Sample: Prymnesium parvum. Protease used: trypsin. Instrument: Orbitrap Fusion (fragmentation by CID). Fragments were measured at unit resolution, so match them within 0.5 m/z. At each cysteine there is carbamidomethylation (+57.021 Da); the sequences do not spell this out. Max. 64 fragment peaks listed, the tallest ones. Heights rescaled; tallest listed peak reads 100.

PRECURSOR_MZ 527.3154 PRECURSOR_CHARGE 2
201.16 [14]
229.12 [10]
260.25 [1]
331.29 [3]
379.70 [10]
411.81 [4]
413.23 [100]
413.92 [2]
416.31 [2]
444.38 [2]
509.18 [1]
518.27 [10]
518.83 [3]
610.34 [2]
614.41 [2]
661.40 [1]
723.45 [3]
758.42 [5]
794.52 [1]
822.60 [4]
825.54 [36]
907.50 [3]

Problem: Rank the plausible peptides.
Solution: DLPNGILALK
Conf.: confident

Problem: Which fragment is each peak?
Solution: 201.16 [a2], 229.12 [b2], 260.25 [y2], 331.29 [y3], 413.23 [y8++], 444.38 [y4], 518.27 [precursor-H2O++], 610.34 [b6], 723.45 [b7], 794.52 [b8], 825.54 [y8], 907.50 [b9]